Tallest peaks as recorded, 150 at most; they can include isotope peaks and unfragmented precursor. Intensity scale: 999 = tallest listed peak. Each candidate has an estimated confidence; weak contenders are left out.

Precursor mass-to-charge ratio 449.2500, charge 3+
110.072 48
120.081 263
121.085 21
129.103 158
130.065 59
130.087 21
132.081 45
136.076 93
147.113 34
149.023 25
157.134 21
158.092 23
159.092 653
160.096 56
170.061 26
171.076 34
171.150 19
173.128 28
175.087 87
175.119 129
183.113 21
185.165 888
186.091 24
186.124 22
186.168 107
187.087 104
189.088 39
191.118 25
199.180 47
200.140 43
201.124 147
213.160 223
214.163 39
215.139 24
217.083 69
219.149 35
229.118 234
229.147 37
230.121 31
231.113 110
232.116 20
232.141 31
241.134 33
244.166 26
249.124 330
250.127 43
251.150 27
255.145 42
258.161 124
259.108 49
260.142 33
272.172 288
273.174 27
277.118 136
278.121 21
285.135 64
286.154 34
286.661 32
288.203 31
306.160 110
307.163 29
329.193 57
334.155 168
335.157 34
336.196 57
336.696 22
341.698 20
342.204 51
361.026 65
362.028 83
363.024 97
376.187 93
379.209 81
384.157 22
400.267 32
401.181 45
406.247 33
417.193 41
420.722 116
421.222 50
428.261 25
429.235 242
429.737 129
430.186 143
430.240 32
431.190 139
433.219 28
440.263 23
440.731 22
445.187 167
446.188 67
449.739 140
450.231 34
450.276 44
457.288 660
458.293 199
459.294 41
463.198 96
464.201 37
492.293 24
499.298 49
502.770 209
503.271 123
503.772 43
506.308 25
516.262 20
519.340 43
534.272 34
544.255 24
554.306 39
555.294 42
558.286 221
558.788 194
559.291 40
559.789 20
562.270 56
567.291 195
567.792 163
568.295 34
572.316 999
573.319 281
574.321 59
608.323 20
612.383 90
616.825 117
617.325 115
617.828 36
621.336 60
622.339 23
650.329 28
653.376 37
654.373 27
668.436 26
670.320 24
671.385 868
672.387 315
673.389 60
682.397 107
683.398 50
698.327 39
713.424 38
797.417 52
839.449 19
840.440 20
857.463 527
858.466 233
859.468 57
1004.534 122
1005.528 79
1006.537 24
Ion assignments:
  175.119 y1
  272.172 y2
  400.267 y3
  457.288 y4
  229.147 y4^2
  572.316 y5
  286.661 y5^2
  671.385 y6
  336.196 y6^2
  857.463 y7
  429.235 y7^2
  1004.534 y8
  502.770 y8^2
  567.291 y9^2
  616.825 y10^2
  213.160 b2
  342.204 b3
  158.092 y1-NH3
  255.145 y2-NH3
  440.263 y4-NH3
  554.306 y5-H2O
  555.294 y5-NH3
  653.376 y6-H2O
  839.449 y7-H2O
  840.440 y7-NH3
  420.722 y7-NH3^2
  558.286 y9-H2O^2
  185.165 a2
  186.124 int GK
  201.124 int VE-CO
  229.118 int VE
  249.124 int EF-CO
  258.161 int WV-CO
  259.108 int EF-H2O
  277.118 int EF
  286.154 int WV
  306.160 int FW-CO
  334.155 int FW
  376.187 int VEF
  401.181 int WVD
  445.187 int EFW-H2O
  463.198 int EFW
  562.270 int VEFW
  120.081 immonium F
  159.092 immonium W
  121.085 immonium F+i
  160.096 immonium W+i
  186.168 a2+i
  214.163 b2+i
  230.121 int VE+i
  250.127 int EF-CO+i
  273.174 y2+i
  278.121 int EF+i
  307.163 int FW-CO+i
  335.157 int FW+i
  336.696 y6^2+i
  421.222 y7-NH3^2+i
  429.737 y7^2+i
  430.240 y7^2+2i
  446.188 int EFW-H2O+i
  458.293 y4+i
  459.294 y4+2i
  464.201 int EFW+i
  503.271 y8^2+i
  503.772 y8^2+2i
  558.788 y9-H2O^2+i
  559.291 y9-H2O^2+2i
  559.789 y9-H2O^2+3i
  567.792 y9^2+i
  568.295 y9^2+2i
  573.319 y5+i
  574.321 y5+2i
  617.325 y10^2+i
  617.828 y10^2+2i
  654.373 y6-H2O+i
  672.387 y6+i
  673.389 y6+2i
  858.466 y7+i
  859.468 y7+2i
Rank 1: IVEFWVDGKPR
Estimated probability: 99%
Other candidates: nothing close
Formula: C64H96N16O16; Error: +6.8 ppm; Protein's organism: Homo sapiens

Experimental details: Sample source (organism): Homo sapiens. Fragmentation was carried out by HCD.